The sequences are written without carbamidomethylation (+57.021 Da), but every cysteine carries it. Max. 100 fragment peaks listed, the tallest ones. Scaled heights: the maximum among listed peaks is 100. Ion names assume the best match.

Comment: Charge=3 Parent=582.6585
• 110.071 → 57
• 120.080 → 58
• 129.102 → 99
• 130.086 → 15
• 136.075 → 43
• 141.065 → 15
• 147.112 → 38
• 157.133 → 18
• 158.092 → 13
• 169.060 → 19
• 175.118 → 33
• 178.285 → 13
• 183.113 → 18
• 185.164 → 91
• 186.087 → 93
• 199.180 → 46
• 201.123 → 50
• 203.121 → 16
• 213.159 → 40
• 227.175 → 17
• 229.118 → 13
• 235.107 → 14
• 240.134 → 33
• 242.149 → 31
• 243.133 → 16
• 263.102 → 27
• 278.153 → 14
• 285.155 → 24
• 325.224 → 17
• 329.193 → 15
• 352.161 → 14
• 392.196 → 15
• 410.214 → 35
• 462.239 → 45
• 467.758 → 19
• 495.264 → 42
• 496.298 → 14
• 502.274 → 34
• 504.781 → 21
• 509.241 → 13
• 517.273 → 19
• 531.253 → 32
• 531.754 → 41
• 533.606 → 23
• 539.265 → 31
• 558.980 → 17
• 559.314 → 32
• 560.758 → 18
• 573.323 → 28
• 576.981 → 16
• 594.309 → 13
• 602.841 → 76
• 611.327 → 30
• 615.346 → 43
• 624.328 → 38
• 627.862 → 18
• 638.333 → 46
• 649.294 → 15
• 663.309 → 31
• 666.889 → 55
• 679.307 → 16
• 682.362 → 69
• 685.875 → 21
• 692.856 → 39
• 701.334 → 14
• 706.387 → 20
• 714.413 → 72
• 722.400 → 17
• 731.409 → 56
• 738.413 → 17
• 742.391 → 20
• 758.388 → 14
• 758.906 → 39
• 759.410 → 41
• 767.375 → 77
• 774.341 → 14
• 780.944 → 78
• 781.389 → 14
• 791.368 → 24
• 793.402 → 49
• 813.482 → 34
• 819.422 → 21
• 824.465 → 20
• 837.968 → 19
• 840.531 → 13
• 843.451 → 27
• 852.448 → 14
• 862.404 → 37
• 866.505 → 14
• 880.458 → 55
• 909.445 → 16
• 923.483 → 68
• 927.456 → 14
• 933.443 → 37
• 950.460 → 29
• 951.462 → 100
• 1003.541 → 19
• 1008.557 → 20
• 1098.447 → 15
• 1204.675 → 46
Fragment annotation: 147.112 is y1 +K; 278.153 is y2 +M; 392.196 is y3 +N; 539.265 is y4 +F; 638.333 is y5 +V; 767.375 is y6 +E; 880.458 is y7 +L; 1008.557 is y8 +K; 504.781 is y8^2+; 1204.675 is y10 +PV; 602.841 is y10^2+; 666.889 is y11^2+ +K; 731.409 is y12^2+ +E; 780.944 is y13^2+ +V; 837.968 is y14^2+ +N; 558.980 is y14^3+; 186.087 is b2 +AN; 285.155 is b3 +V; 738.413 is b7; 866.505 is b8 +K; 129.102 is y1-H2O; 130.086 is y1-NH3; 722.400 is y12-H2O^2+; 169.060 is b2-NH3; 158.092 is a2; 576.981 is parent-NH3^3+; 325.224 is internal KPV; 120.080 is imm. F; 559.314 is y14^3+ isotope
Proposed sequence: ANVEKPVKLEVFNMK
Match confidence: 0.99
Lower-ranked matches: n/a
Elemental formula: C79H132N20O22S
Bonds covered: 13 of 14
Source protein: Golgi reassembly-stacking protein 1 (GORASP1, Q9BQQ3)
Residues: 61-75
Organism: Homo sapiens

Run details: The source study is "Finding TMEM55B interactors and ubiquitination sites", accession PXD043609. This one is from Homo sapiens. Recorded for this sample: strain: U2OS; material: cells; genotype: overexpression of TMEM55B-GFP; extract: GFP immunoprecipitation, gel bands. Peptides were produced with trypsin as the protease. Run on Orbitrap Fusion Lumos, fragmented with HCD.